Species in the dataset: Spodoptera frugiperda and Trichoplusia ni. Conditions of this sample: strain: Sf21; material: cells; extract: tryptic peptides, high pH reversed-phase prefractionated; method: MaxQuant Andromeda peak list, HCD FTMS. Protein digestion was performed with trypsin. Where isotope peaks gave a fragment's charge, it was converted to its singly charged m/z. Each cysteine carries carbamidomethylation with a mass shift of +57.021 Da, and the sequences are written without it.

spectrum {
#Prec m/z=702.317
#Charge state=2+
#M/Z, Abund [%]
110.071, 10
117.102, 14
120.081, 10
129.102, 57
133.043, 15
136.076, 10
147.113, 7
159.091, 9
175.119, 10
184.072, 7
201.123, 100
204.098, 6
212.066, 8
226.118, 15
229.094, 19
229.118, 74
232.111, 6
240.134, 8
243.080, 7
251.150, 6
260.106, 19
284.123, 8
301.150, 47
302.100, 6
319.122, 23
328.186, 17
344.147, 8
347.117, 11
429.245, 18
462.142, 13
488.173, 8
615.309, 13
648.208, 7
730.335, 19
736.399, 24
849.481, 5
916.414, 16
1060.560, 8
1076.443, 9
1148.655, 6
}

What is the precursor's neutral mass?
Taking the proton mass 1.00728 off the m/z and then multiplying by 2 gives 1402.619 Da.

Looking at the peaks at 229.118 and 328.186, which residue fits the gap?
Taking the difference yields 99.068, in agreement with valine (V), residue mass 99.068.

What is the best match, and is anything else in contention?
DIVCWDGEKPQG
Reliability: 0.99

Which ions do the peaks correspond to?
204.098 → y2 +QG
301.150 → y3 +P
429.245 → y4 +K
615.309 → y6 +GE
730.335 → y7 +D
916.414 → y8 +W
1076.443 → y9 +C
229.118 → b2 +DI
328.186 → b3 +V
284.123 → y3-NH3
201.123 → a2
226.118 → internal-PQ
232.111 → internal-VC-CO
260.106 → internal-VC
302.100 → internal-DGE
319.122 → internal-CW-CO
347.117 → internal-CW
462.142 → internal-CWD
133.043 → C(cam) immonium
159.091 → W immonium

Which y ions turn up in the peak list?
y2, y3, y4, y6, y7, y8 and y9.

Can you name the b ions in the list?
b2 and b3.

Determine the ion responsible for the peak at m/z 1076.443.
The m/z 1076.443 peak is y9, meaning the last 9 residues (CWDGEKPQG), charge 1+.